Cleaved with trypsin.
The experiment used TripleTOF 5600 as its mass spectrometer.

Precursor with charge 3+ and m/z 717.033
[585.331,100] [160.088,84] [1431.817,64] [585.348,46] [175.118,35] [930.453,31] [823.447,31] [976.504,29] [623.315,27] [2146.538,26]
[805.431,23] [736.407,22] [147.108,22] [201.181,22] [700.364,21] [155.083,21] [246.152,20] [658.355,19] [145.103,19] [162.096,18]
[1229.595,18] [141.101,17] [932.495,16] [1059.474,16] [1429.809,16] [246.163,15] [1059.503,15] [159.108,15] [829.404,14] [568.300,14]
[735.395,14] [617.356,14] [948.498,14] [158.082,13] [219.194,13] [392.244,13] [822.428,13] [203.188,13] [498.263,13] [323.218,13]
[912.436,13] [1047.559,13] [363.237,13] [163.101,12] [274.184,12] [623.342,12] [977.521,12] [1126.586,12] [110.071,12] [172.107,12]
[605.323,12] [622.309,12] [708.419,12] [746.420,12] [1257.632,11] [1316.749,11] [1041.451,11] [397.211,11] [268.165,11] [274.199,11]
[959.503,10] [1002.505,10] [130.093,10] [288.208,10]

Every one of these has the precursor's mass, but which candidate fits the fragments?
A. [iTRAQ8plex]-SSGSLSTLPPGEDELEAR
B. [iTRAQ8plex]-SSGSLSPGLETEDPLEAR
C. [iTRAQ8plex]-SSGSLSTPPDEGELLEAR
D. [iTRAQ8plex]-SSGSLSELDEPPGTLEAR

B.

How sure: 99%
Peaks accounted for:
y5	585.33
y1	175.12
y8	930.45
b6	823.45
b6-H2O	805.43
b5	736.41
y6	700.36
y2	246.15
y11	1229.60
y9	1059.50
y7	829.40
y5-NH3	568.30
b1	392.24
y8-H2O	912.44
b4	623.34
b8	977.52
b4-H2O	605.32
a5	708.42
PGL internal	268.17
b8-H2O	959.50